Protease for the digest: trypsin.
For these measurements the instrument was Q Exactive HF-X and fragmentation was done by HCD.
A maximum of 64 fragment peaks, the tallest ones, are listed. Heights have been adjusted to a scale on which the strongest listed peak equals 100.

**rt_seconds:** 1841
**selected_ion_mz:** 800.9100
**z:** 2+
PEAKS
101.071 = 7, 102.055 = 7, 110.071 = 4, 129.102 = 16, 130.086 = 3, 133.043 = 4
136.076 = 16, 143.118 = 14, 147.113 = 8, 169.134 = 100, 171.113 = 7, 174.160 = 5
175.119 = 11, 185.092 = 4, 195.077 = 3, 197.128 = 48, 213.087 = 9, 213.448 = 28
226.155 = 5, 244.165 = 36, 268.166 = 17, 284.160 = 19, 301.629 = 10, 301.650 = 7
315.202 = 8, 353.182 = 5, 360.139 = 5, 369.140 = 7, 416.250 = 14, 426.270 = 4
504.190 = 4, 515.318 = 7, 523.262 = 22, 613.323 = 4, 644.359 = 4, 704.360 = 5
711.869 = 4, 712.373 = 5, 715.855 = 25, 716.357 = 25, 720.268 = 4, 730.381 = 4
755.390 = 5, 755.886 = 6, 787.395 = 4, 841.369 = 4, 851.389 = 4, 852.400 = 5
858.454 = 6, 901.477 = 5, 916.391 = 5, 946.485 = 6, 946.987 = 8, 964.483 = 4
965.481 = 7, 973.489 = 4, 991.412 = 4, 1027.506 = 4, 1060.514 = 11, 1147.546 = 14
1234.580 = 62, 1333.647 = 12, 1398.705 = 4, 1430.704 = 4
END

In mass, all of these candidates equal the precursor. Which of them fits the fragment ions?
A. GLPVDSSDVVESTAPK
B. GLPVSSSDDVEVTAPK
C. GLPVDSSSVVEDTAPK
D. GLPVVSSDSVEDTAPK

Choice B (GLPVSSSDDVEVTAPK).

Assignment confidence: almost certain
Fragment matches: 102.055 = Imm-E, 129.102 = y(1)-H2O, 130.086 = y(1)-NH3, 143.118 = a(2), 147.113 = y(1), 171.113 = b(2), 226.155 = y(2)-H2O, 244.165 = y(2), 268.166 = b(3), 284.160 = PVS internal, 315.202 = y(3), 416.250 = y(4), 515.318 = y(5), 644.359 = y(6), 715.855 = y(14)²⁺, 716.357 = y(14)²⁺ M+1, 858.454 = y(8), 973.489 = y(9), 1060.514 = y(10), 1147.546 = y(11), 1234.580 = y(12), 1333.647 = y(13), 1430.704 = y(14)